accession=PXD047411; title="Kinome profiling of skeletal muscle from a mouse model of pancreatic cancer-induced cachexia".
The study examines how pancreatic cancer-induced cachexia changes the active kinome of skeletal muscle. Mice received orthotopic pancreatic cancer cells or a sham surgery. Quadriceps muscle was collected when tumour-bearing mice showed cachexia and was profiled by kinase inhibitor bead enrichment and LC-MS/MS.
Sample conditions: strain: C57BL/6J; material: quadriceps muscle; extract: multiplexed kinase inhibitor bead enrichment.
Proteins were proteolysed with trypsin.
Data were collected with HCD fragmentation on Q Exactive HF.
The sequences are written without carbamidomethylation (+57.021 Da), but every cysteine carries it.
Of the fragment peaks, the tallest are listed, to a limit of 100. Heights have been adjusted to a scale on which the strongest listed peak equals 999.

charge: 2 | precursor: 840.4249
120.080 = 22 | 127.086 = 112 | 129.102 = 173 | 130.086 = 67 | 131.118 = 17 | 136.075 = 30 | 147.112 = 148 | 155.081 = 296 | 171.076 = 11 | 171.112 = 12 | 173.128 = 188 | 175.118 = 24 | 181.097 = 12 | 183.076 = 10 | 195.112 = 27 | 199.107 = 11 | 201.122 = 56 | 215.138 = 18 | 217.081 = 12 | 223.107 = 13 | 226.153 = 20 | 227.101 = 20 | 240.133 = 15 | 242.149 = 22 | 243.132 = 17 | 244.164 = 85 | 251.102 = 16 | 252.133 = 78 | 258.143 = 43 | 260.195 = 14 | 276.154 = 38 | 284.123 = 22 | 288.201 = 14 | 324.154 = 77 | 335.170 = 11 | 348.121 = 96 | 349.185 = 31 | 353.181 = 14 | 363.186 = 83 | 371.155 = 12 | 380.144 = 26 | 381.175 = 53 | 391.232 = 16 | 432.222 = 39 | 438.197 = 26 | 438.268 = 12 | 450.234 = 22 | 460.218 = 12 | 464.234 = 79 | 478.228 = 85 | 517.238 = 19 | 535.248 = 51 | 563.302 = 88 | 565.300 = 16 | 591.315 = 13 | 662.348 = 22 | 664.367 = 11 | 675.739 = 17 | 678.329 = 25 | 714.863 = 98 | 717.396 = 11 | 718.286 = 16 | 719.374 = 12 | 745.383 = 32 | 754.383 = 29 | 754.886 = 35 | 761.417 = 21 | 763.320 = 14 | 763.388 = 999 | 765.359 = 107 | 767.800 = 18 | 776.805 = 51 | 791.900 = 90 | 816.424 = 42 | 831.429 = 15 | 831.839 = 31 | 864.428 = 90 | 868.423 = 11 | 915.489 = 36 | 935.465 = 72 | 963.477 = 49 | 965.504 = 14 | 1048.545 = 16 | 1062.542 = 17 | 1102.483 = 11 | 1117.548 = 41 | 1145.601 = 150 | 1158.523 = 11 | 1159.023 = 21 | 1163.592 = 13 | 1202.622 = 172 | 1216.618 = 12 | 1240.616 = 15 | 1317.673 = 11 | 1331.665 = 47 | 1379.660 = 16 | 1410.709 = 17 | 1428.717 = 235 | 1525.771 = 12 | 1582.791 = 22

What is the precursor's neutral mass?
The expression (m/z − 1.00728) × 2 evaluates to 1678.835 Da.

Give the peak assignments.
* 763.388 = y15++
* 155.081 = b2+
* 1428.717 = y14+
* 173.128 = int VT-CO
* 129.102 = y1-H2O+
* 1202.622 = y12+
* 1145.601 = y11+
* 147.112 = y1+
* 127.086 = a2+
* 765.359 = y7+
* 714.863 = y14++
* 864.428 = y8+
* 791.900 = y16++
* 563.302 = y5+
* 478.228 = b5+
* 363.186 = y3+
* 464.234 = y4+
* 252.133 = b3+
* 324.154 = int PPE
* 935.465 = y9+
* 130.086 = y1-NH3+
* 201.122 = int VT
* 381.175 = int GPPE
* 535.248 = b6+
* 1331.665 = y13+
* 258.143 = y2-H2O+
* 816.424 = b9+
* 1117.548 = b12+
* 276.154 = y2+
* 915.489 = b10+
* 754.886 = y15-H2O++ isotope
* 745.383 = b8+
* 349.185 = b4+
* 754.383 = y15-H2O++
* 195.112 = int PP
* 678.329 = y6+
* 1582.791 = y16+
* 284.123 = int PEG
* 450.234 = a5+
* 227.101 = int PE
* 517.238 = b6-H2O+
* 1410.709 = y14-H2O+
* 1048.545 = y10+
* 565.300 = int PEGPLA
* 591.315 = int PPEGPL
* 1525.771 = y15+
* 460.218 = b5-H2O+
* 1216.618 = b13+
* 217.081 = int SE
* 171.112 = int AV
* 1317.673 = b14+
* 199.107 = int PE-CO

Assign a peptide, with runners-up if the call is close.
PGPPEGPLAVSDVTSEK (confident)

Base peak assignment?
m/z 763.388 is labelled y15++, which refers to the last 15 residues (PPEGPLAVSDVTSEK), charge 2+.

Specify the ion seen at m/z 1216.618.
The m/z 1216.618 peak is b13+, meaning the first 13 residues (PGPPEGPLAVSDV), charge 1+.